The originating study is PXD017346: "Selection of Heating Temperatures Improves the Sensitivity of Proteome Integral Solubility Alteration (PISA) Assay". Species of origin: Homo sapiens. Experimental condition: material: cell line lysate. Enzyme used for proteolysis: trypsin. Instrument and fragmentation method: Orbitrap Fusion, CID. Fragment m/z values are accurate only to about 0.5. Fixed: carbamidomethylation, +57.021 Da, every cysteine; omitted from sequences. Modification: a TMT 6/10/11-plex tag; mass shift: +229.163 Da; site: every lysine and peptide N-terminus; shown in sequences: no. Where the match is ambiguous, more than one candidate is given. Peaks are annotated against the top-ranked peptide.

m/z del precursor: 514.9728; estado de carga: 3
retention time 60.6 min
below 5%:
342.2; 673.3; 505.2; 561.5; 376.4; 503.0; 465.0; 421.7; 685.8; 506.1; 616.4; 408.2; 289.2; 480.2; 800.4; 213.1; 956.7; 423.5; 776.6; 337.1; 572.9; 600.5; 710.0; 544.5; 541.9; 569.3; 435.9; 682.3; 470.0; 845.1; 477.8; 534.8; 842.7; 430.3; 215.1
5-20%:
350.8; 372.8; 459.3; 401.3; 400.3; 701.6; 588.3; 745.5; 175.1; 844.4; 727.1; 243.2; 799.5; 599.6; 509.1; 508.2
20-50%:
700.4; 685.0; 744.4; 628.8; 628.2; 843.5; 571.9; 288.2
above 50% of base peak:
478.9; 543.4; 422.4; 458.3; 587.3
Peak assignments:
175.1 → y(1)
288.2 → y(2)
401.3 → y(3)
458.3 → y(4)
587.3 → y(5)
700.4 → y(6)
350.8 → y(6)^2
799.5 → y(7)
400.3 → y(7)^2
616.4 → b(4)
673.3 → b(5)
744.4 → b(6)
372.8 → b(6)^2
843.5 → b(7)
422.4 → b(7)^2
478.9 → b(8)^2
543.4 → b(9)^2
571.9 → b(10)^2
628.8 → b(11)^2
685.0 → b(12)^2
459.3 → y(4) M+1
701.6 → y(6) M+1
745.5 → b(6) M+1
800.4 → y(7) M+1
844.4 → b(7) M+1
Suggested sequence: SGELGAVIEGLLR 0.99
PTMs: only the fixed ones
Molecular formula: C65[13C]4H120N17[15N]O21
Calculated monoisotopic mass: 1541.8980 Da
Error: -0.9 ppm
Intensity explained: 84%
Cleavages seen: 9 of 12
Source protein: Intercellular adhesion molecule 5 (ICAM5, Q9UMF0)
Location: 529-541
Species: Homo sapiens
Neutral mass: 1541.897 Da
Order not fixed by the main ion series: S1-L4